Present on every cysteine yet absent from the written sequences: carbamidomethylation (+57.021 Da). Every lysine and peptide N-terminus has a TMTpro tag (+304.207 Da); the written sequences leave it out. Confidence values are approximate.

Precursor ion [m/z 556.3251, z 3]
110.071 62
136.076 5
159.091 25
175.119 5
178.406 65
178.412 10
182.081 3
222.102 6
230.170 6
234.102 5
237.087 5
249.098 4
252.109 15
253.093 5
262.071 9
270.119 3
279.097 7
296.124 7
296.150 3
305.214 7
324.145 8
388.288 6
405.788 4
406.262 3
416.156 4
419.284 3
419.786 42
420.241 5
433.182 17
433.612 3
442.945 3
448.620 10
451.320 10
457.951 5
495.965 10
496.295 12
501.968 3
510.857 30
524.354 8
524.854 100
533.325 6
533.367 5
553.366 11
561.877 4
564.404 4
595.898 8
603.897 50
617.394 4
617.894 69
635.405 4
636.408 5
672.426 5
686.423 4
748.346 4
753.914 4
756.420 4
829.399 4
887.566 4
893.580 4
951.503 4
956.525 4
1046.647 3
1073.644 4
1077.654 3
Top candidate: TKPLWHNY (near certain)
Mods: only the fixed ones; Chemical formula: C67[13C]14H121N15[15N]4O18; Precursor mass error: +2.8 ppm; Explained intensity: 50%; Bond coverage: 6 of 7; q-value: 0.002; Source protein: N-acetylgalactosamine kinase (GALK2, Q01415); Species: Homo sapiens; Precursor neutral mass: 1665.953 Da; Residues whose order the peaks leave open: P3-L4
Annotated peaks: y1+ +Y 182.081, y2+ +N 296.124, y3+ +H 433.182, y6+ +PLW 829.399, b1+ +T 406.262, b2++ +K 419.786, b4++ +PL 524.854, b5++ +W 617.894, b6++ +H 686.423, y2-NH3+ 279.097, y3-NH3+ 416.156, internal-HN 252.109, internal-WH-CO 296.150, internal-WH 324.145, imm. H 110.071, imm. Y 136.076, imm. W 159.091, whole tag 305.214

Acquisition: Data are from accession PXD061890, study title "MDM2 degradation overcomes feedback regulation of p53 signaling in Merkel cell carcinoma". Taxon: Homo sapiens. Cleaved with trypsin. MS/MS on Orbitrap Fusion Lumos, fragmentation by HCD.